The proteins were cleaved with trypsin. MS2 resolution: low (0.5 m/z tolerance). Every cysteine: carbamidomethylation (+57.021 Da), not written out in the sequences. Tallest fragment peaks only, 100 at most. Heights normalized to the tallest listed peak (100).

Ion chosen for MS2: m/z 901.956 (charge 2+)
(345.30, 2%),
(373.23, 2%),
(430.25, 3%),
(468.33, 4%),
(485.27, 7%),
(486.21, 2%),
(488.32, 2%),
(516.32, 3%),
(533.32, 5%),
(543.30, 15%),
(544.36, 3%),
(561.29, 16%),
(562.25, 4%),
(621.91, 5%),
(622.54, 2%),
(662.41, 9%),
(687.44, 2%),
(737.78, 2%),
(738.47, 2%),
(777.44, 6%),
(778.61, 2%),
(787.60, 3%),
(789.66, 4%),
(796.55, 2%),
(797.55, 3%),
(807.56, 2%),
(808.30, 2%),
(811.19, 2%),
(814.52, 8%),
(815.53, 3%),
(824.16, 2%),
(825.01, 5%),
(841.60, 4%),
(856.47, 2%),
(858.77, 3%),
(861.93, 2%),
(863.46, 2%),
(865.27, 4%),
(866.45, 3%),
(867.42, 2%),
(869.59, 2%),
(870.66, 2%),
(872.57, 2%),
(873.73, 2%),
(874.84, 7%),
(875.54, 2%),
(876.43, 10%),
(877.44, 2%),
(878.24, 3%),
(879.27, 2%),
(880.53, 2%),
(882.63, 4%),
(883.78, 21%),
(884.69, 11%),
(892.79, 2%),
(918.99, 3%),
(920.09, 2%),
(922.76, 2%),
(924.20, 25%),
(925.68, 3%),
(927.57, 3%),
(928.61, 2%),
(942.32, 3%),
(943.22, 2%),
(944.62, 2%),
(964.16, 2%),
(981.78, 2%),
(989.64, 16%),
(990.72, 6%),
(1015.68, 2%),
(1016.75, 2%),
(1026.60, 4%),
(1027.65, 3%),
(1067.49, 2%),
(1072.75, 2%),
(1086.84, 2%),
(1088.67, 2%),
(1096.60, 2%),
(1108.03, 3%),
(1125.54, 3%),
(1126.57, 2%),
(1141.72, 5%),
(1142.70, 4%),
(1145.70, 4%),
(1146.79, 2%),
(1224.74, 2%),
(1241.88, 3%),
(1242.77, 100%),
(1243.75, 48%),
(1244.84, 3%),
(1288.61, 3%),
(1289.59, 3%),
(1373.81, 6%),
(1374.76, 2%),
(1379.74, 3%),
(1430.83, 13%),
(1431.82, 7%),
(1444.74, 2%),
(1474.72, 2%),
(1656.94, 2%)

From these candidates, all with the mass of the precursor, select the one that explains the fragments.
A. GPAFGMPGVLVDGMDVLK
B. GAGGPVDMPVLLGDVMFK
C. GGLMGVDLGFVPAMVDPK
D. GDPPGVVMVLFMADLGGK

A
Matched b and y ions per candidate: 24 for A, 4 for B, 5 for C and 6 for D.

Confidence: firm, 99%
Matched peaks:
- 662.41: y6
- 777.44: y7
- 876.43: y8
- 989.64: y9
- 1088.67: y10
- 1145.70: y11
- 1242.77: y12
- 621.91: y12++
- 1373.81: y13
- 1430.83: y14
- 825.01: y16++
- 373.23: b4
- 430.25: b5
- 561.29: b6
- 814.52: b9
- 927.57: b10
- 1026.60: b11
- 1141.72: b12
- 1444.74: b15
- 1656.94: b17
- 543.30: b6-H2O
- 345.30: a4
- 533.32: a6
- 544.36: b6-H2O M+1
- 562.25: b6 M+1
- 778.61: y7 M+1
- 815.53: b9 M+1
- 877.44: y8 M+1
- 928.61: b10 M+1
- 990.72: y9 M+1
- 1027.65: b11 M+1
- 1142.70: b12 M+1
- 1146.79: y11 M+1
- 1243.75: y12 M+1
- 1374.76: y13 M+1
- 1431.82: y14 M+1